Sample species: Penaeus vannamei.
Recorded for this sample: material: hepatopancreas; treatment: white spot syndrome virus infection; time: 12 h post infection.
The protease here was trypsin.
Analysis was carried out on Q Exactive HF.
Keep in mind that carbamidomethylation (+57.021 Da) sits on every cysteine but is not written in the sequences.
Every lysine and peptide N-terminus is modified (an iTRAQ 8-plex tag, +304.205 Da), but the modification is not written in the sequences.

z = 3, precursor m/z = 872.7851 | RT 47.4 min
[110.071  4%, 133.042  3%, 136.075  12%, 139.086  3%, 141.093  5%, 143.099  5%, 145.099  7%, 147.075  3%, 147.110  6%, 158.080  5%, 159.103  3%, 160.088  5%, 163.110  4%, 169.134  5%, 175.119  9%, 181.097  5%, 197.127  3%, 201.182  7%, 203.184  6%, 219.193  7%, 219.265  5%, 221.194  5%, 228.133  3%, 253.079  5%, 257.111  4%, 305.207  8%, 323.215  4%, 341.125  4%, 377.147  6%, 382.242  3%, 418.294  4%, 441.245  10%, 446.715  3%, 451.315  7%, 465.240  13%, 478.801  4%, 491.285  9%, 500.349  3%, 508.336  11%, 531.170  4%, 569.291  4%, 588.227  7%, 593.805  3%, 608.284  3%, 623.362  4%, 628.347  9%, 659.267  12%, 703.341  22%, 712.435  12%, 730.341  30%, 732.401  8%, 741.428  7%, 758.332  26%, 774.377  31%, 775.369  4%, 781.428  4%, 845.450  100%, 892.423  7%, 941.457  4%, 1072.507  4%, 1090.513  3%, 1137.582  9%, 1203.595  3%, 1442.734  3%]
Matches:
#1 CPGICPTIYLPVCGTN[+0.9840]GK, 0.98
Mods: deamidation on N16
Calculated mass: 2615.3371 Da
Matched intensity: 18%
Cleavages seen: 11 of 17
Observed mass: 2615.333 Da
Order taken from the database: P2-I4, P6-T7, Y9-L10, P11-V12, G14-T15
Ion assignments: 133.042 [immonium C(cam)], 136.075 [immonium Y], 451.315 [y(1)+], 465.240 [b(1)+], 508.336 [y(2)+], 569.291 [y(8)++], 623.362 [y(3)+], 732.401 [b(4)+], 781.428 [y(5)+], 892.423 [b(5)+], 941.457 [y(6)+], 1072.507 [b(7)-H2O+], 1090.513 [b(7)+], 1137.582 [y(8)+], 1203.595 [b(8)+]